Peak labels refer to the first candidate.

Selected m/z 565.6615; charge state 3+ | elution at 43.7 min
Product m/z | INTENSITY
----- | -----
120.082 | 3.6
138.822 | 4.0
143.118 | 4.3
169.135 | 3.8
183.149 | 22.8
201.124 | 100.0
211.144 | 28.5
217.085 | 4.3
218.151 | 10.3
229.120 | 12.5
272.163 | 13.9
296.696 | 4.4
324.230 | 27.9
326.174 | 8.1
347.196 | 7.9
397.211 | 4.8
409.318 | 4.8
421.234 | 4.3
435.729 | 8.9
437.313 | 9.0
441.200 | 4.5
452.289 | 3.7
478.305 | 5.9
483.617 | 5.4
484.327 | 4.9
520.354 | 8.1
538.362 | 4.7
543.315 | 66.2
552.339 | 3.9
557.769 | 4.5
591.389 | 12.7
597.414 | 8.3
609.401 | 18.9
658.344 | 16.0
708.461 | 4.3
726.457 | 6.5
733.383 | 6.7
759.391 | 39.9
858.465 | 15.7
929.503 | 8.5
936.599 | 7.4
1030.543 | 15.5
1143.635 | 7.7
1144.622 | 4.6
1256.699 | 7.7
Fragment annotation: 218.151 = y(2), 347.196 = y(3), 543.315 = y(5), 272.163 = y(5)^2+, 658.344 = y(6), 759.391 = y(7), 858.465 = y(8), 929.503 = y(9), 1030.543 = y(10), 1143.635 = y(11), 1256.699 = y(12), 229.120 = b(2), 326.174 = b(3), 552.339 = b(5), 936.599 = b(9), 201.124 = a(2), 183.149 = internal IP-CO, 211.144 = internal IP, 217.085 = internal TD, 324.230 = internal IPI, 397.211 = internal PVEA, 437.313 = internal IPIL, 441.200 = internal DPVE, 538.362 = internal PILIT, 609.401 = internal PILITA
Best hit: DIPILITAVTDPVEAK (almost certain, 99%)
Chemical formula: C77H131N17O25 | Error: +7.3 ppm | Backbone bonds with an ion: 12 of 15

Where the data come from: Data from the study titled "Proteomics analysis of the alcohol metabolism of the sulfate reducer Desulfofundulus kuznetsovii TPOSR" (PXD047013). This sample is of Desulfofundulus sp. TPOSR origin. Sample conditions: strain: TPOSR (DSM 110707); genome: GCF_011393055.1; material: cells; treatment: lactate (20 mM) as electron donor; time: mid-exponential phase. Enzyme used for proteolysis: trypsin. Fragmentation by HCD; spectra measured on Orbitrap Exploris 480.